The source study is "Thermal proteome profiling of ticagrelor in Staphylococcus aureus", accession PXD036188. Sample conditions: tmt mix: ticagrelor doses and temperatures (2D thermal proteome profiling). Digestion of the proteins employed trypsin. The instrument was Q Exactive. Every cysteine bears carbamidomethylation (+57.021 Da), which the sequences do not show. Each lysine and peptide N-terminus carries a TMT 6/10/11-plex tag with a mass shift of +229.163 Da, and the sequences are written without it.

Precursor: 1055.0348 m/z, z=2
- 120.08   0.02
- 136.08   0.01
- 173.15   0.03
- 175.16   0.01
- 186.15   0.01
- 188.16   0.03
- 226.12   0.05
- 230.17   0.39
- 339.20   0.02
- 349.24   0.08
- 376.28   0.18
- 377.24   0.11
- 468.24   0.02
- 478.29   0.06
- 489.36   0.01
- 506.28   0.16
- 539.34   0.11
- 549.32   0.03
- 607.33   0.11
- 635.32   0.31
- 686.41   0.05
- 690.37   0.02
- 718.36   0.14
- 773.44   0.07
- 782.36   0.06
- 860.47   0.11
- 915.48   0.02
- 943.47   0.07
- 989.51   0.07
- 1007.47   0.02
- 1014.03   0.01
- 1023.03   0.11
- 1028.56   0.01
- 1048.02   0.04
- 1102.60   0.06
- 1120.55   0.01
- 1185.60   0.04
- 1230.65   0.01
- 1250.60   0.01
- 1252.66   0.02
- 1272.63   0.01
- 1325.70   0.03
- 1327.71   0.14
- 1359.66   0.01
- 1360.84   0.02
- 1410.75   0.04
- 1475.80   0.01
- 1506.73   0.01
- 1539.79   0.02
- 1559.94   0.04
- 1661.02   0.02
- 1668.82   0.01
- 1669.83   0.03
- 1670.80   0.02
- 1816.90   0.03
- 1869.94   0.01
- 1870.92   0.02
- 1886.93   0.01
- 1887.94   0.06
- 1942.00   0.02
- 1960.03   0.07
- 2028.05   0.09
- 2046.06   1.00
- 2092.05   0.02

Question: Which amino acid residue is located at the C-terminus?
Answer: It is lysine (K).

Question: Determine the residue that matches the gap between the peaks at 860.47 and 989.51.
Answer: The match is glutamate (E): gap 129.04, residue mass 129.04.

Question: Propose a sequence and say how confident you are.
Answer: {"FEEM(ox)PQLESSFYK": 0.99}

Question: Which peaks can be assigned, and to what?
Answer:
120.08 → imm F
136.08 → imm Y
230.17 → whole tag
339.20 → PQL internal
349.24 → a1
376.28 → y1
377.24 → b1
468.24 → PQLE internal
478.29 → a2
506.28 → b2
539.34 → y2
607.33 → a3
635.32 → b3
686.41 → y3
718.36 → b4-CH4SO
773.44 → y4
782.36 → b4
860.47 → y5
943.47 → b6-CH4SO
989.51 → y6
1007.47 → b6
1023.03 → precursor-CH4SO^2
1102.60 → y7
1120.55 → b7
1185.60 → b8-CH4SO
1230.65 → y8
1272.63 → b9-CH4SO
1327.71 → y9
1359.66 → b10-CH4SO
1410.75 → y10-CH4SO
1506.73 → b11-CH4SO
1539.79 → y11-CH4SO
1668.82 → y12-CH4SO